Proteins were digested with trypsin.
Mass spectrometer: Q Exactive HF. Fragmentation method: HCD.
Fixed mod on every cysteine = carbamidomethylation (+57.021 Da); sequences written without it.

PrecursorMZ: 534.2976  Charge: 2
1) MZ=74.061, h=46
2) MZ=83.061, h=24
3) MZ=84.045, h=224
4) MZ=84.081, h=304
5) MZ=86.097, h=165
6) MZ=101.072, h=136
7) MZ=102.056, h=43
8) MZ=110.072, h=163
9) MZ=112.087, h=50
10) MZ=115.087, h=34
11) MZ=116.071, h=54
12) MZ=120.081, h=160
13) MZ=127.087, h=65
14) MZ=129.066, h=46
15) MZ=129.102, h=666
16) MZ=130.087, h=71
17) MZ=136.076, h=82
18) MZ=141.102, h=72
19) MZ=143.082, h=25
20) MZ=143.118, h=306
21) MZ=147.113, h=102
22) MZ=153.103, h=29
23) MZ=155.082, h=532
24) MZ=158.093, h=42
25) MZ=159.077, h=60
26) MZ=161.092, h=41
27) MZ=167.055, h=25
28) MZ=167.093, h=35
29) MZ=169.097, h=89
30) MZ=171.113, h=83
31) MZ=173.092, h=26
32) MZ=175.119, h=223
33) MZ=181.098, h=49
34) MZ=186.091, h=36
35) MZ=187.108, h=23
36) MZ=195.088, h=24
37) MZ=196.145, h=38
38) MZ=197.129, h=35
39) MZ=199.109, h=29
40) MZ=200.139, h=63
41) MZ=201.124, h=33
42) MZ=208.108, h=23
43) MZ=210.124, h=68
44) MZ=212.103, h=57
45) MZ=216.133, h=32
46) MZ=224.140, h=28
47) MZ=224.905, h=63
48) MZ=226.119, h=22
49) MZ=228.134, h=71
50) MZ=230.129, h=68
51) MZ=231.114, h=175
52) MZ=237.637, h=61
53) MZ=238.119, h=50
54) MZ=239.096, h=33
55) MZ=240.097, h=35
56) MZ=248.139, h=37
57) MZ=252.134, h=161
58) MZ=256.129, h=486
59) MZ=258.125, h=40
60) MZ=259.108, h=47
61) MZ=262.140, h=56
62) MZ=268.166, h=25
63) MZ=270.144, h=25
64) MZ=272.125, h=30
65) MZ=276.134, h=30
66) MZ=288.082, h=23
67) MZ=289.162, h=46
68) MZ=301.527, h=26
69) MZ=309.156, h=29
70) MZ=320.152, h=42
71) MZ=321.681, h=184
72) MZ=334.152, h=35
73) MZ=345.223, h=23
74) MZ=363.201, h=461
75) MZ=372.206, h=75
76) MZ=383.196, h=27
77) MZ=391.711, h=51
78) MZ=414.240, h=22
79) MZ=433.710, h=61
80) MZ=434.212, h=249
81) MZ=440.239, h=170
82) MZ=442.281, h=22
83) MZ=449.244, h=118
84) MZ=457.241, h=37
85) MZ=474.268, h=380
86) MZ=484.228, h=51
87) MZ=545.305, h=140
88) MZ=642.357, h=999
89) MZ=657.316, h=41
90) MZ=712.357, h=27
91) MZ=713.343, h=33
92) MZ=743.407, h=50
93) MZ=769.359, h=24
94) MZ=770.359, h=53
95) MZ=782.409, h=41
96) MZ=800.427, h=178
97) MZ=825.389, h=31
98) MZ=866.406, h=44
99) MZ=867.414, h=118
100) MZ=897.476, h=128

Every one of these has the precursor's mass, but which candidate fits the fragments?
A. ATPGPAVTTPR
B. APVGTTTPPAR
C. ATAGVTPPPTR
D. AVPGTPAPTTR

Candidate D, AVPGTPAPTTR. Matched b and y ions by option: 4 for A, 8 for B, 2 for C and 12 for D.

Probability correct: 99%
Peaks accounted for:
74.061  Imm-T
112.087  Imm-R-NH3
143.118  a2
153.103  b2-H2O
158.093  y1-NH3
171.113  b2
175.119  y1
238.119  int(PGT-H2O)
252.134  int(TPA-H2O)
256.129  int(PGT)
268.166  b3
270.144  int(TPA)
321.681  y6++
363.201  y7-H2O++
372.206  y7++
391.711  y8-H2O++
440.239  y9-H2O++
449.244  y9++
457.241  y4-NH3
474.268  y4
545.305  y5
642.357  y6
743.407  y7
782.409  y8-H2O
800.427  y8
897.476  y9